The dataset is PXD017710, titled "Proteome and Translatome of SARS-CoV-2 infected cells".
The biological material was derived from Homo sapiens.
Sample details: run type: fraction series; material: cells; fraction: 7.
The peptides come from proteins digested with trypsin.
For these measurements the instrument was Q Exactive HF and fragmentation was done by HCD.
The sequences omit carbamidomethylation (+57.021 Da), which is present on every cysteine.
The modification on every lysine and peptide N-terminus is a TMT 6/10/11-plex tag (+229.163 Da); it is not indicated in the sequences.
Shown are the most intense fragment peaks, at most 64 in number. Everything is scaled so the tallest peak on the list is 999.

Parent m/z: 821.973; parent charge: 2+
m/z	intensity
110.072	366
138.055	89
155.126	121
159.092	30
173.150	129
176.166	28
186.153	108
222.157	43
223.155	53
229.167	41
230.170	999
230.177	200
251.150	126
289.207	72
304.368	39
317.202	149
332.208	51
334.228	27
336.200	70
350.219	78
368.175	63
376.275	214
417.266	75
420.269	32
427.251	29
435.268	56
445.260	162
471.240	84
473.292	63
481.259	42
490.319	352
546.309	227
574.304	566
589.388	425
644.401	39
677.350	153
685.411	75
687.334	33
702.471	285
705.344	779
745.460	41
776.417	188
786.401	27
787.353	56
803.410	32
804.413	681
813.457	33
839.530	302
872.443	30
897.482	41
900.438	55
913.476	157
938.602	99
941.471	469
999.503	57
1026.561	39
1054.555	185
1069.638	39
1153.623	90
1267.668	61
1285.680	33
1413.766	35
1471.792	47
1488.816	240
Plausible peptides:
  SQEMVHLVNK: very strong, 99%
Modified residues: only the fixed ones
Formula: C66[13C]8H125N17[15N]2O20S
Calculated monoisotopic mass: 1641.9278 Da
Share of listed intensity explained: 81%
Backbone bonds with an ion: 9 of 9
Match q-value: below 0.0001
From protein: CD44 antigen (CD44, P16070)
Location: 706-715
Neutral mass: 1641.931 Da
Residues whose order the peaks leave open: none
Fragment matches: imm(H) 110.07, internal-HL-CO 223.16, cleaved tag 230.17, internal-HL 251.15, a1+ 289.21, b1+ 317.20, internal-VHL 350.22, internal-MVH 368.18, y1+ 376.28, a2+ 417.27, y5++ 420.27, b2-H2O+ 427.25, b2+ 445.26, b6++ 471.24, y2-NH3+ 473.29, internal-MVHL 481.26, y2+ 490.32, a3+ 546.31, b3+ 574.30, y3+ 589.39, a4+ 677.35, b4-H2O+ 687.33, y4+ 702.47, b4+ 705.34, a5+ 776.42, b5-H2O+ 786.40, b5+ 804.41, parent-NH3++ 813.46, y5+ 839.53, a6+ 913.48, y6+ 938.60, b6+ 941.47, a7+ 1026.56, b7+ 1054.56, y7+ 1069.64, b8+ 1153.62, b9+ 1267.67